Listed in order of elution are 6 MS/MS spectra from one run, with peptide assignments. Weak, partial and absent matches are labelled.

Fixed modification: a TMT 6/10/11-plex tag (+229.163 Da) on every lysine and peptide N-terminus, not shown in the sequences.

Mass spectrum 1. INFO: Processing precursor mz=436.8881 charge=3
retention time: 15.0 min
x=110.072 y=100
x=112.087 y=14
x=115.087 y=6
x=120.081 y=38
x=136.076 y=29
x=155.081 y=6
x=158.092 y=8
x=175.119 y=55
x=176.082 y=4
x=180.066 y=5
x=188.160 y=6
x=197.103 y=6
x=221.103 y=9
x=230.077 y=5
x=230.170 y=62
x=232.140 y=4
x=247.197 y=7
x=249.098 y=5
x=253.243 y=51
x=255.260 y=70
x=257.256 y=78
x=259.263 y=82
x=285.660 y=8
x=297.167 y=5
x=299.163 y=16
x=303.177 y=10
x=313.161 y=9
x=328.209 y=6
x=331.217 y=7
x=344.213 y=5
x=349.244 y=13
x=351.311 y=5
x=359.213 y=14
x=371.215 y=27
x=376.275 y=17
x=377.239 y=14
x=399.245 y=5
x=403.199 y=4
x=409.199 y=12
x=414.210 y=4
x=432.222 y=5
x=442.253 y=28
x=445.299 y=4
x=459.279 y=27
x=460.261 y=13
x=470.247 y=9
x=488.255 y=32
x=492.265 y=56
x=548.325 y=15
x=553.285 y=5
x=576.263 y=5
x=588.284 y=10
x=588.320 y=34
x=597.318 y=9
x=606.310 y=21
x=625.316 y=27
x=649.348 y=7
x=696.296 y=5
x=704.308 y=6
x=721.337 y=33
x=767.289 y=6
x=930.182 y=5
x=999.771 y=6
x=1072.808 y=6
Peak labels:
whole tag: 230.170
b2: 492.265
y1: 175.119
imm F: 120.081
y5: 588.320
b4: 721.337
y4-NH3: 442.253
y4: 459.279
y3-NH3: 371.215
b3: 606.310
imm R-NH3: 112.087
b1: 377.239
a1: 349.244
y7^2+: 409.199
y1-NH3: 158.092
y5-H2O^2+: 285.660
y2: 331.217
b4-NH3: 704.308
internal EAGR: 414.210
Candidates:
1. FDNDEAGRR | 95%
Chemical formula: C51[13C]4H86N17[15N]O19; Error: +0.3 ppm; Cleavages seen: 7 of 8; Observed mass: 1307.642 Da; Order not fixed by the main ion series: A6-G7

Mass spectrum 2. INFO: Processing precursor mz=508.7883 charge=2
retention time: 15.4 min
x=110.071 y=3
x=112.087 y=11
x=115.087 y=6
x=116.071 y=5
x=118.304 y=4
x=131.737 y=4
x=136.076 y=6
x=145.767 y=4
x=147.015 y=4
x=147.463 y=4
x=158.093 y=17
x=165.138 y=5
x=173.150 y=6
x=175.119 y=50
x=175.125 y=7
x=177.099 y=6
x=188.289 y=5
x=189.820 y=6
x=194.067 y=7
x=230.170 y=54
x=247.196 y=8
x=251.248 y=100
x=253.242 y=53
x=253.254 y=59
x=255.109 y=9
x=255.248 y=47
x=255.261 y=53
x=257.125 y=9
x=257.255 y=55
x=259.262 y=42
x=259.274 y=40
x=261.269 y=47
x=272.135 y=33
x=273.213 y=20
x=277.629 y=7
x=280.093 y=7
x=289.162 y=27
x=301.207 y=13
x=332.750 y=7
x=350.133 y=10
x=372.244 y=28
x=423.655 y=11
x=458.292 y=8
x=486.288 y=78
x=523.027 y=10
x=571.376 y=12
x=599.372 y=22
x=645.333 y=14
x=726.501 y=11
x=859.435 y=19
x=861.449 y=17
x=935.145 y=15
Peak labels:
b3: 486.288
whole tag: 230.170
y1: 175.119
y2-NH3: 272.135
b2: 372.244
y2: 289.162
b4: 599.372
a1: 273.213
y1-NH3: 158.093
y5: 645.333
b1: 301.207
a4: 571.376
imm R-NH3: 112.087
a3: 458.292
Candidates:
1. AANIENR | 85%
Chemical formula: C39[13C]4H74N13[15N]O14; Error: +0.7 ppm; Cleavages seen: 6 of 6; Observed mass: 1015.562 Da; Order not fixed by the main ion series: none

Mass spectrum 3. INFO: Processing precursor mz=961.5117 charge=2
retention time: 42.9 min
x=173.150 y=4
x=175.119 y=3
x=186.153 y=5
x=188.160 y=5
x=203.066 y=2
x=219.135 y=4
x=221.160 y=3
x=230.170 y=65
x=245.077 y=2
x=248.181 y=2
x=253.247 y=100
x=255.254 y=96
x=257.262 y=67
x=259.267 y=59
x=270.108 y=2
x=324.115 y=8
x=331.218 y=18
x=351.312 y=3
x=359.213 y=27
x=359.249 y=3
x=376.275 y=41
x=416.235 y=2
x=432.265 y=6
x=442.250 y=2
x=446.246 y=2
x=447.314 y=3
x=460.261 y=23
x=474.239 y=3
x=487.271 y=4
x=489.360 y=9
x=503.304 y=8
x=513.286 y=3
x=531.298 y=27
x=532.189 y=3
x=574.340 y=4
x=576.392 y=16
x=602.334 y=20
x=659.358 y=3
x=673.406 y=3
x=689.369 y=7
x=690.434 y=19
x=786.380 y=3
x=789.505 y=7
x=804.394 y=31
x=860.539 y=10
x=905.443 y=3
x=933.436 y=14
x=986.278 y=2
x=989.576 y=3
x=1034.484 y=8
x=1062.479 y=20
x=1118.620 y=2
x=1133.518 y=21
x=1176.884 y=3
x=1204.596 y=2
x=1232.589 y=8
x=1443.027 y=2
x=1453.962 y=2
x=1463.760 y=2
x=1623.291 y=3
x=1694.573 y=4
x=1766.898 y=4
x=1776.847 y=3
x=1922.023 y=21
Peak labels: -
Candidates: unassigned
Observed mass: 1921.009 Da

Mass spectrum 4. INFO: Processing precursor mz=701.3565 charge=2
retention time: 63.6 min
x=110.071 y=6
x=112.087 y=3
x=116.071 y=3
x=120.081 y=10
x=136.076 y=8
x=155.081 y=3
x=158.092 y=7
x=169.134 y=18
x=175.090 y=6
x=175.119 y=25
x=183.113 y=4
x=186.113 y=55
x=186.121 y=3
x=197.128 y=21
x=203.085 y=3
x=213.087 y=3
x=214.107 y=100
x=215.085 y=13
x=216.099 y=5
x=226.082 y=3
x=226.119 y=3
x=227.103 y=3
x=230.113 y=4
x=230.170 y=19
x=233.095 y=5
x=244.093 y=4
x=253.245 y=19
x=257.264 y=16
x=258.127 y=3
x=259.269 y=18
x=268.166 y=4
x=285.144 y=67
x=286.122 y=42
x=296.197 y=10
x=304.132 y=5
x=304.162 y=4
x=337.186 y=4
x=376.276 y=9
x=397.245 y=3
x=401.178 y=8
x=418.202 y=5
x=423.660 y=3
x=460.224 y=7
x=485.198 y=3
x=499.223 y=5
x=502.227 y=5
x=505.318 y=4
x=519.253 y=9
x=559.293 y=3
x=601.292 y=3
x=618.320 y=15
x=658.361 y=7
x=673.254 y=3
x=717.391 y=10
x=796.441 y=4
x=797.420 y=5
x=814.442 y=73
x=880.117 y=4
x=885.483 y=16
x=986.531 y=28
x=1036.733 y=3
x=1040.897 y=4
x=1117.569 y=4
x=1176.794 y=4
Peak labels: -
Candidates: unknown
Observed mass: 1400.698 Da

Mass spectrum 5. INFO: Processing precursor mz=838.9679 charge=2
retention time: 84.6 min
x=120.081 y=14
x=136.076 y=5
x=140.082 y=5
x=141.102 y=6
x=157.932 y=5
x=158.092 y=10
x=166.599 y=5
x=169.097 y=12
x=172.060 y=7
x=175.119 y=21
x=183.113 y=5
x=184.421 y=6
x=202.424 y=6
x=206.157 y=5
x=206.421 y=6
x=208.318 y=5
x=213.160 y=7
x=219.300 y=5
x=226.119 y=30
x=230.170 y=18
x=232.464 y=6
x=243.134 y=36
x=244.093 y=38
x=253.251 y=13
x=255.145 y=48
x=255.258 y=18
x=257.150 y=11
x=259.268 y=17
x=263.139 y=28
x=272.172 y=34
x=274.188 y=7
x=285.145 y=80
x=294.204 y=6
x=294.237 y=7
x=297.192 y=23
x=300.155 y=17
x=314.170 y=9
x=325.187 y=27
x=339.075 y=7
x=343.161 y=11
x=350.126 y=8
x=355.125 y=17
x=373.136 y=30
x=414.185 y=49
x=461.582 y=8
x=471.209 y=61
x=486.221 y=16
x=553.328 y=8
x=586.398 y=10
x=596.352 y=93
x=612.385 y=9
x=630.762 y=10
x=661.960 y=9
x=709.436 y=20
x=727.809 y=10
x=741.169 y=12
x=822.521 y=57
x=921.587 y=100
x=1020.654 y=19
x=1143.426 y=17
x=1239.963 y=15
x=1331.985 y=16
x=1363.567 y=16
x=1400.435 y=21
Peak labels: -
Candidates: no confident match
Observed mass: 1675.921 Da

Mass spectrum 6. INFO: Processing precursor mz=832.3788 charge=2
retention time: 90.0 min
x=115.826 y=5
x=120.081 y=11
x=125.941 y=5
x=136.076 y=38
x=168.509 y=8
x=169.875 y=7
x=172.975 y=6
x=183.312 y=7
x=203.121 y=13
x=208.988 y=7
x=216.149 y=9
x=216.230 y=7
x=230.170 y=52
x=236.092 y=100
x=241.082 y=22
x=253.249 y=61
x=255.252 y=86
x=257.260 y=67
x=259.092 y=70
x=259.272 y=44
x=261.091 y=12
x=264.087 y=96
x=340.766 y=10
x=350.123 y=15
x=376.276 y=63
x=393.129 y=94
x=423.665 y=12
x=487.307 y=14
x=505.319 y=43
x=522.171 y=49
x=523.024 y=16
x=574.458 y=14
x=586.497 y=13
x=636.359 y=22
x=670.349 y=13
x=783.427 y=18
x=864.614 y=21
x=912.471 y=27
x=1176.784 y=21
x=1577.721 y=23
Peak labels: -
Candidates: unknown
Observed mass: 1662.743 Da

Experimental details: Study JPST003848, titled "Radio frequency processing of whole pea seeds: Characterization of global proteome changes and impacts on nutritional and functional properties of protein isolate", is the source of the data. The sample was prepared from Lathyrus oleraceus subsp. oleraceus. Yellow pea seeds were treated with radio frequency processing and the protein isolate was analysed by TMT-labelled global proteomics. Runs are fractions of two TMT plexes; the mixed conditions are labelled within each run. Sample conditions: material: seed protein isolate. Proteolytic enzyme: trypsin. The instrument in this experiment was Q Exactive.